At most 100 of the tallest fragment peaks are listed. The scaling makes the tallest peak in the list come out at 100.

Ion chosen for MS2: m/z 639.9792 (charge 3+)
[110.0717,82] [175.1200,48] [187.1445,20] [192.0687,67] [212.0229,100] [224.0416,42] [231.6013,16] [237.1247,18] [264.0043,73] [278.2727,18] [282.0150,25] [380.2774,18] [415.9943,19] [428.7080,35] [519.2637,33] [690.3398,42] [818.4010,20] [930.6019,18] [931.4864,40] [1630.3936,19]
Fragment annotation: 110.07 = immonium H, 175.12 = y_1, 428.71 = b_8 2+, 519.26 = b_5, 690.34 = y_6, 818.40 = y_7, 931.49 = y_8
Best candidate: RGFGTHAEMLQGETLDR
Estimated confidence: 0.90
Mass error: -0.3 ppm | Share of listed intensity explained: 40% | Backbone bonds with an ion: 6 of 16 | Protein match: Surfactin synthase subunit 3 (srfAC, Q08787) | Protein positions: 1242-1258

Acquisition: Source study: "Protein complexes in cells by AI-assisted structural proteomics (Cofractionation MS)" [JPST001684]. Source species: Bacillus subtilis subsp. subtilis str. 168. Sample details: strain: 168. The sample was digested using trypsin. The data come from Q Exactive.